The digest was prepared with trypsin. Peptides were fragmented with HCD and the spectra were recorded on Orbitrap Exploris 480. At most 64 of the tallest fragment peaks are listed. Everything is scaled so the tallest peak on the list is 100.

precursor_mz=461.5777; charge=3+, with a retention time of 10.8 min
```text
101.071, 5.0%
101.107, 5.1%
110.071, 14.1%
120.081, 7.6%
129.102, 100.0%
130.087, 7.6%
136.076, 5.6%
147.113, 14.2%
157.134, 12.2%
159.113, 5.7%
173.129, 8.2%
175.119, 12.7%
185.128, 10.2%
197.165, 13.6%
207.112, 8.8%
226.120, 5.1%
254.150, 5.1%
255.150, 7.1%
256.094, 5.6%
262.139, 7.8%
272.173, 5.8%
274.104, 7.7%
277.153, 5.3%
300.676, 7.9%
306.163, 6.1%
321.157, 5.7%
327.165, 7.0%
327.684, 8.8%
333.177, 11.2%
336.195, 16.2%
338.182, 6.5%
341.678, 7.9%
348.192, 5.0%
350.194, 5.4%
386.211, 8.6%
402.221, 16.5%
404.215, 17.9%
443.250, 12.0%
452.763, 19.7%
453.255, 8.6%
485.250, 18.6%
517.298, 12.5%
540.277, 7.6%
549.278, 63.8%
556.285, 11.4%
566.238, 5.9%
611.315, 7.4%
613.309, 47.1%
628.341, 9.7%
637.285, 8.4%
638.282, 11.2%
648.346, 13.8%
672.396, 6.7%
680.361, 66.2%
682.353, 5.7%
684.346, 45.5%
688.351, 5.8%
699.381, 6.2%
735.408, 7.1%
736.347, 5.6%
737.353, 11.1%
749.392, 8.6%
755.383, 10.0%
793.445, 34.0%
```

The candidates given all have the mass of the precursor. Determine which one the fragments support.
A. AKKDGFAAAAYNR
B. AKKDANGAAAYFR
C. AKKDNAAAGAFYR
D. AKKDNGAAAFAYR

C; AKKDNAAAGAFYR. b and y ion matches: 3 for A, 5 for B, 10 for C and 3 for D.

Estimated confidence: 98%
Labelled peaks: y5 = 613.31; y6 = 684.35; y3 = 485.25; y1 = 175.12; y4 = 556.29; y7 = 755.38; b6 = 628.34; b7-17^2 = 341.68; b5-17 = 540.28; imm. F = 120.08; b6-17 = 611.32; y2 = 338.18; b7 = 699.38; b6-17^2 = 306.16; b7-17 = 682.35; y2-17 = 321.16; imm. Y = 136.08; b7^2 = 350.19; imm. K = 101.11
Likely co-fragmented peptide: GDTVYNPR/2 at m/z 461.22, with y2 = 272.17; b3 = 274.10; y4 = 549.28; y5 = 648.35; y6 = 749.39